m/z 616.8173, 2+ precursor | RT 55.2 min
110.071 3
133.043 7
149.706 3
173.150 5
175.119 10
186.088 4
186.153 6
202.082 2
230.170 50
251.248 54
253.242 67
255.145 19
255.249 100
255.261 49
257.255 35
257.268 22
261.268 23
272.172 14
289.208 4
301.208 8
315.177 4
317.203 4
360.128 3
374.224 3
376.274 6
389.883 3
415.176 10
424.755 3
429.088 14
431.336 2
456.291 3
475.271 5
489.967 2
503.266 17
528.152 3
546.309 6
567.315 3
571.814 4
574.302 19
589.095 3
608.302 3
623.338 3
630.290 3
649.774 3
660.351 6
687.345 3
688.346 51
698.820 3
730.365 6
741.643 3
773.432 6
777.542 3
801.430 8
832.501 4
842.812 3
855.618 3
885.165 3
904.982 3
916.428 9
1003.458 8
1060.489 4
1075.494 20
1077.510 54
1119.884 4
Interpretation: [+229.1629]-SGEANLC[+57.0215]PR
Estimated confidence: 0.99
Modifications: a TMT 6/10/11-plex tag on the N-terminus and carbamidomethylation on C7 | Calculated monoisotopic mass: 1231.6182 Da | Error: +1.5 ppm | Bonds covered: 8 of 8 | Neutral mass: 1231.620 Da | Specificity: one end was not made by the enzyme | Residues whose order the peaks leave open: none
Fragment ions:
b5	688.35
tag ion	230.17
y2-NH3	255.15
b4	574.30
b3	503.27
y2	272.17
y1	175.12
y3-NH3	415.18
y8	916.43
b6	801.43
Imm-C(cam)	133.04
a6	773.43
a4	546.31
a5	660.35
y6	730.37
a3	475.27
a1	289.21
b1	317.20
parent-NH3(2+)	608.30
b2	374.22

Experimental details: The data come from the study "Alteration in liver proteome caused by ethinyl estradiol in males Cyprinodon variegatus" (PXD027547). Species: Cyprinodon variegatus. Recorded for this sample: run type: fraction series; material: liver; sex: male; TMT mix: 5 ethinyl estradiol 100 ng/L pools and 5 solvent control (DMSO) pools; time: 7 days exposure. Digested with trypsin. The experiment used LTQ Orbitrap Elite as its mass spectrometer.